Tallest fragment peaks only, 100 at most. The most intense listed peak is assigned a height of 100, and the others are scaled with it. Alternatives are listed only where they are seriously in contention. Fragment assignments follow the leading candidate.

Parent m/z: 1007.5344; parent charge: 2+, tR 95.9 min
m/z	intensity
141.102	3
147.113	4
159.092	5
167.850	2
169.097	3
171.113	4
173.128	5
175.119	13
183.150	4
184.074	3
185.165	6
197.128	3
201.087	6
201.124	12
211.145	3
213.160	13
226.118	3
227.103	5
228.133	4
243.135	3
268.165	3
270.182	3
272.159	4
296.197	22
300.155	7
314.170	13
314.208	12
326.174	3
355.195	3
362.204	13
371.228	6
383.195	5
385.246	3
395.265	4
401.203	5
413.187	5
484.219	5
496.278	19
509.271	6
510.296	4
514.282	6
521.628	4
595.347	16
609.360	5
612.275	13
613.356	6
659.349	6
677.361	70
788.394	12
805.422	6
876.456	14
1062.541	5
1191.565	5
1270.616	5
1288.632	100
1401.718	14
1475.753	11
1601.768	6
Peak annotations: 147.113 -> y1 | 362.204 -> y4 | 509.271 -> y5 | 677.361 -> y7 | 805.422 -> y8 | 876.456 -> y9 | 1062.541 -> y10 | 1288.632 -> y12 | 1401.718 -> y13 | 213.160 -> b2 | 314.208 -> b3 | 613.356 -> b6 | 659.349 -> y7-18 | 788.394 -> y8-17 | 1270.616 -> y12-18 | 296.197 -> b3-18 | 395.265 -> b4-18 | 595.347 -> b6-18 | 185.165 -> a2 | 141.102 -> internal PA-28 | 169.097 -> internal PA | 171.113 -> internal VA | 173.128 -> internal VT-28 | 183.150 -> internal IP-28 | 201.087 -> internal AE | 201.124 -> internal VT | 211.145 -> internal IP | 226.118 -> internal QP | 227.103 -> internal PE | 243.135 -> internal EI | 272.159 -> internal TVA | 300.155 -> internal VAE | 314.170 -> internal AEI | 371.228 -> internal VTVA | 401.203 -> internal TVAE | 484.219 -> internal PEWA | 612.275 -> internal PEWAQ | 159.092 -> W immonium
ID: LVTVAEIPEWAQPAFGGTK 99%
Modifications: none
Molecular formula: C94H144N22O27
Error: -1.4 ppm
Matched intensity: 80%
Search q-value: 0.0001
Neutral mass: 2013.054 Da
Residues whose order the peaks leave open: L1-V2, V4-E6, P8-E9, P13-A14, G16-T18

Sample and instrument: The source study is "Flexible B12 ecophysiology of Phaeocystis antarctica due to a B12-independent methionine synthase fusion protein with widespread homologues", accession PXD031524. Sample organism: Phaeocystis antarctica. The study examines how the Antarctic haptophyte Phaeocystis antarctica responds to a matrix of iron and vitamin B12 conditions, testing whether it requires B12. Cultures were analysed by label-free shotgun proteomics with proteogenomics, which detected a B12-independent methionine synthase fusion protein (MetE-fusion). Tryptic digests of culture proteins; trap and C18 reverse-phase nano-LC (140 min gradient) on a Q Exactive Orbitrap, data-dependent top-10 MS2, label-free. Enzymatic digestion was performed using trypsin. MS used: Q Exactive.